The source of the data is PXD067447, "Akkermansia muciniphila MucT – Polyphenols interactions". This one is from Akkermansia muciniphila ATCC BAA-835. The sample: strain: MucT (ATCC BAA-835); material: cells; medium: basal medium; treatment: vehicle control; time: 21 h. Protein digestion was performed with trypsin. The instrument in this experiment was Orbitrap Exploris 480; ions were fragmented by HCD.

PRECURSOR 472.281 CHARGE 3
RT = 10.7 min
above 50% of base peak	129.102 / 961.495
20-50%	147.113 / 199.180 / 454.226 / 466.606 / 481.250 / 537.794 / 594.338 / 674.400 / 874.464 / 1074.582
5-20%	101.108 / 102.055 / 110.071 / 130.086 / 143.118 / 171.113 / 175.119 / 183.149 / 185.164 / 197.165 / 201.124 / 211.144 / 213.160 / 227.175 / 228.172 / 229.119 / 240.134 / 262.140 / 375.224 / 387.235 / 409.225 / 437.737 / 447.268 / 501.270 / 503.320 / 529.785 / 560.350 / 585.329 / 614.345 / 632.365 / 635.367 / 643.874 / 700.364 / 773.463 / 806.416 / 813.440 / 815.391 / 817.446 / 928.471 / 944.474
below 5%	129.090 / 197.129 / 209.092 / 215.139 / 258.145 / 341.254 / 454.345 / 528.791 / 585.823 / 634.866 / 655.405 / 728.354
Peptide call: KVILSGGQEKIDK
Probability correct: 99%
Chemical formula: C62H111N17O20; Theoretical neutral mass: 1413.8191 Da; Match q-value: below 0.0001; Precursor neutral mass: 1413.821 Da; Residues whose order the peaks leave open: none
Fragment matches: y(1)-H2O 129.102, y(9) 961.495, y(9)++ 481.250, y(10)++ 537.794, y(11)++ 594.338, internal-IL-CO 199.180, y(10) 1074.582, y(1) 147.113, p-NH3+++ 466.606, y(8) 874.464, y(5) 632.365, internal-VI-CO 185.164, y(12)++ 643.874, internal-VI 213.160, internal-IL 227.175, y(2) 262.140, y(1)-NH3 130.086, y(8)++ 437.737, y(4) 503.320, internal-ID 229.119, y(5)-H2O 614.345, b(2)-NH3 211.144, a(1) 101.108, E immonium 102.055, y(3) 375.224, internal-LS 201.124, y(7) 817.446, y(11)-H2O++ 585.329, y(12)-NH3++ 635.367, internal-EK-H2O 240.134, y(9)-NH3 944.474, b(2) 228.172, y(7)++ 409.225, b(3) 341.254, y(11)-NH3++ 585.823, b(12)++ 634.866, b(7) 655.405, y(10)-H2O++ 528.791, internal-EK 258.145, b(4) 454.345
Looks chimeric with: AVVNLSGRK (2+, m/z 472.29): b(2) 171.113, y(4) 447.268, y(5) 560.350, y(6) 674.400, y(7) 773.463